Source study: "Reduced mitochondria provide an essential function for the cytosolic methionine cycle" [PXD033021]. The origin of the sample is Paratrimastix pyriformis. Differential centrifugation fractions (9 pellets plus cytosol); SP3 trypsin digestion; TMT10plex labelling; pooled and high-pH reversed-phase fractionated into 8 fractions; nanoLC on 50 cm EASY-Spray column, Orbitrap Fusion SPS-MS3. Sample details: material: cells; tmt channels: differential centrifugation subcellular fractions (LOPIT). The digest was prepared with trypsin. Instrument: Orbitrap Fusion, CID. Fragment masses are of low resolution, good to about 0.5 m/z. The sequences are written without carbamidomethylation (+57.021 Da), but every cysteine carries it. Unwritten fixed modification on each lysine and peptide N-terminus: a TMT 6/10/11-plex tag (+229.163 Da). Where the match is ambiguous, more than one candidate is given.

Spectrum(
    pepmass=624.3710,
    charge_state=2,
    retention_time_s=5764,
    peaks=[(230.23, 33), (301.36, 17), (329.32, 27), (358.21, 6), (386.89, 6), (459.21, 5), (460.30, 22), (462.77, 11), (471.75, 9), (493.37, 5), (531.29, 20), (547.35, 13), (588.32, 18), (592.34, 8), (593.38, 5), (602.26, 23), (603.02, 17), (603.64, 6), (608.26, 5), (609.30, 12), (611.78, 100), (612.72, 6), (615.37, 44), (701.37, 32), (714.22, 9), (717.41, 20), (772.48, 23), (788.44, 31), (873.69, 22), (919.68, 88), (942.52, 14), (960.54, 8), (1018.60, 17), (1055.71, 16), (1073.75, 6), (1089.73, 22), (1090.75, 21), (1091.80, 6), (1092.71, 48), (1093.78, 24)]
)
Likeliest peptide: VMAGIATSLR
Estimated probability: 0.99
Cleavages seen: 8 of 9 | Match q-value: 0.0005 | Species: Paratrimastix pyriformis | Observed mass: 1246.727 Da | Residues whose order the peaks leave open: T7-S8
Peaks accounted for:
a1	301.36
b1	329.32
y3-17	358.21
y4-17	459.21
b2	460.30
b3	531.29
y5	547.35
b4	588.32
prec-18^2+	615.37
b5	701.37
y7	717.41
b6	772.48
y8	788.44
y9	919.68
b8-18	942.52
b8	960.54
b9-18	1055.71
b9	1073.75